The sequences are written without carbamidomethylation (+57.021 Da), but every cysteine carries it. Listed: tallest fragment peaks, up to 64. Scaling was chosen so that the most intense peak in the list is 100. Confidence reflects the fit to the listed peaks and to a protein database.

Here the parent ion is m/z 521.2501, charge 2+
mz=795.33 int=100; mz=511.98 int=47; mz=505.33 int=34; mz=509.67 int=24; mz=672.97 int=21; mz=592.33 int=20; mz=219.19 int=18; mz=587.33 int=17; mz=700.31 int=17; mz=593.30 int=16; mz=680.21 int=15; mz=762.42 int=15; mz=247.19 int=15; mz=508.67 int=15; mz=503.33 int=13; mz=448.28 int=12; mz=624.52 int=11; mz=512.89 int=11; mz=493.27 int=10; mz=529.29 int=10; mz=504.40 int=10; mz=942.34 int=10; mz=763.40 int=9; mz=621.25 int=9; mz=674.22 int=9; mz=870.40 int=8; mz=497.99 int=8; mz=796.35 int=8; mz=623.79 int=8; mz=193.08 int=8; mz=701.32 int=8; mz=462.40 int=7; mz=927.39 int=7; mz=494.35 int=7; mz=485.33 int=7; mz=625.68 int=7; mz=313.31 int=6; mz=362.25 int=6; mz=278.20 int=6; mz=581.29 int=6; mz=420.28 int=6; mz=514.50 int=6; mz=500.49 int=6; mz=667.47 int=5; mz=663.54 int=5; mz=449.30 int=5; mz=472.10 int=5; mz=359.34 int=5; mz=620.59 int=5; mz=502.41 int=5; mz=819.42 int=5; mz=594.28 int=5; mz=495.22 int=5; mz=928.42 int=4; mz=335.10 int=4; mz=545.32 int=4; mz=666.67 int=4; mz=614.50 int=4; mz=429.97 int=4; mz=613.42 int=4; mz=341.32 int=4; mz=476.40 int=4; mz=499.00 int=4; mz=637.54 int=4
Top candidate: VFDSMSLDK 99%
Modifications: none
Calculated mass: 1040.4848 Da
Mass error: +0.8 ppm
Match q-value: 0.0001
Ion assignments:
mz=795.33 int=100 [y7]; mz=511.98 int=47 [parent-H2O++]; mz=505.33 int=34 [n/a]; mz=509.67 int=24 [n/a]; mz=672.97 int=21 [n/a]; mz=592.33 int=20 [n/a]; mz=219.19 int=18 [a2]; mz=587.33 int=17 [n/a]; mz=700.31 int=17 [n/a]; mz=593.30 int=16 [n/a]; mz=680.21 int=15 [y6]; mz=762.42 int=15 [b7-H2O]; mz=247.19 int=15 [b2]; mz=508.67 int=15 [n/a]; mz=503.33 int=13 [n/a]; mz=448.28 int=12 [n/a]; mz=624.52 int=11 [n/a]; mz=512.89 int=11 [n/a]; mz=493.27 int=10 [n/a]; mz=529.29 int=10 [n/a]; mz=504.40 int=10 [n/a]; mz=942.34 int=10 [y8]; mz=763.40 int=9 [b7-H2O isotope]; mz=621.25 int=9 [n/a]; mz=674.22 int=9 [n/a]; mz=870.40 int=8 [n/a]; mz=497.99 int=8 [n/a]; mz=796.35 int=8 [y7 isotope]; mz=623.79 int=8 [n/a]; mz=193.08 int=8 [n/a]; mz=701.32 int=8 [n/a]; mz=462.40 int=7 [n/a]; mz=927.39 int=7 [n/a]; mz=494.35 int=7 [n/a]; mz=485.33 int=7 [n/a]; mz=625.68 int=7 [n/a]; mz=313.31 int=6 [n/a]; mz=362.25 int=6 [b3]; mz=278.20 int=6 [n/a]; mz=581.29 int=6 [n/a]; mz=420.28 int=6 [n/a]; mz=514.50 int=6 [n/a]; mz=500.49 int=6 [n/a]; mz=667.47 int=5 [n/a]; mz=663.54 int=5 [n/a]; mz=449.30 int=5 [n/a]; mz=472.10 int=5 [n/a]; mz=359.34 int=5 [n/a]; mz=620.59 int=5 [n/a]; mz=502.41 int=5 [n/a]; mz=819.42 int=5 [n/a]; mz=594.28 int=5 [n/a]; mz=495.22 int=5 [n/a]; mz=928.42 int=4 [n/a]; mz=335.10 int=4 [n/a]; mz=545.32 int=4 [n/a]; mz=666.67 int=4 [n/a]; mz=614.50 int=4 [n/a]; mz=429.97 int=4 [n/a]; mz=613.42 int=4 [n/a]; mz=341.32 int=4 [n/a]; mz=476.40 int=4 [n/a]; mz=499.00 int=4 [n/a]; mz=637.54 int=4 [n/a]

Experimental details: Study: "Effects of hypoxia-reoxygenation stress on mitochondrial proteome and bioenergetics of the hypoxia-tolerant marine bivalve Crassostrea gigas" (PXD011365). The sample material stems from Magallana gigas. Recorded for this sample: material: gill mitochondria; extract: phosphoprotein-enriched mitochondrial proteins. The proteins underwent trypsin digestion. The fragment scans are low resolution (about ±0.5 m/z).